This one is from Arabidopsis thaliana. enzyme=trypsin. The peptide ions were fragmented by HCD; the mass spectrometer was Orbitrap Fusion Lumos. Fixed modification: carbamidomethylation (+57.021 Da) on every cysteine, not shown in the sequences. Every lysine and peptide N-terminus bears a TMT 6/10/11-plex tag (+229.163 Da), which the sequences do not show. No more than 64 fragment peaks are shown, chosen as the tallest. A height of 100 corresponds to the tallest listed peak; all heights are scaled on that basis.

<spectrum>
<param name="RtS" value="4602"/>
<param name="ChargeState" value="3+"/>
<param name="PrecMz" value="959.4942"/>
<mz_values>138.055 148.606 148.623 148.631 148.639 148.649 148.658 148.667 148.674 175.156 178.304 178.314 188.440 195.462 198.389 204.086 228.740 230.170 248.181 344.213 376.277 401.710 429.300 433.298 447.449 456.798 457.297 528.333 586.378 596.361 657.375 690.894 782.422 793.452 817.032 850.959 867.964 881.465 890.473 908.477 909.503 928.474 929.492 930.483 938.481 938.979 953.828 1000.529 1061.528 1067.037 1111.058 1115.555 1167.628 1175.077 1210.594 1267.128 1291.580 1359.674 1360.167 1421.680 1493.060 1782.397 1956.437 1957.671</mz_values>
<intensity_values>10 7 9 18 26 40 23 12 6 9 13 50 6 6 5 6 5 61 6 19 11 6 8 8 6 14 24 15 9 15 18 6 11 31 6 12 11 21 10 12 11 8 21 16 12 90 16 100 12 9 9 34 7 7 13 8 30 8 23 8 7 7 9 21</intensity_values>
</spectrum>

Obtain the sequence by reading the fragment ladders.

The 3+ precursor at m/z 959.4942 corresponds to a neutral mass of 2875.461 Da.

The y series is read from the C-terminus and starts from water plus a proton (19.018):
y1 376.277: +357.259 = K(+229.16)
y2 433.298: +57.021 = G
y3 596.361: +163.063 = Y
y? 782.422: +186.061 = a gap that fits W, or A + D, or E + G (order open)
y? 929.492: +147.070 = F
y? 1000.529: +71.037 = A
y? 1115.555: +115.026 = perhaps D
Step from the last y ion to MH+: 1760.91 = an unassigned stretch

b series, read from the N-terminus, starting from a proton (1.007):
b1 344.213: +343.206 = N with the terminal +229.16
b2 457.297: +113.084 = L/I
b3 528.333: +71.036 = A
b4 657.375: +129.042 = E
b? 1061.528: +404.153 = an unassigned stretch
b? 1291.580: +230.052 = perhaps D + D

Given the precursor mass, the b ion at 1291.580 and the y ion at 1115.555 break bonds that are 470.34 apart: a gap that fits K(+229.16) + L/I (order open)

Combined: NLAE{404.153}{230.052}{470.34}{115.026}AF{186.061}YGK. These steps give only the mass of each gap. L is written for L/I.

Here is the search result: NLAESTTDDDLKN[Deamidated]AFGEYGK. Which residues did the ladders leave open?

STTD accounts for the 404.153 gap (calc. 404.154).
DD accounts for the 230.052 gap (calc. 230.054).
LK[TMT6plex] accounts for the 470.34 gap (calc. 470.342).
N[Deamidated] accounts for the 115.026 gap (calc. 115.027).
GE accounts for the 186.061 gap (calc. 186.064).
Its calculated mass is 2875.470 Da, and the precursor gives 2875.461.

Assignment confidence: almost certain
Marked peaks:
cleaved tag	230.170
b1	344.213
y1	376.277
a2	429.300
y2	433.298
b2	457.297
b3	528.333
int. DLK	586.378
y3	596.361
b4	657.375
y5	782.422
y10^2	793.452
y11^2	850.959
b12^2	881.465
y12^2	908.477
y6	929.492
b13^2	938.979
precursor-NH3^3	953.828
y7	1000.529
b8	1061.528
y15^2	1067.037
y8	1115.555
y17^2	1175.077
y18^2	1210.594
y19^2	1267.128
b10	1291.580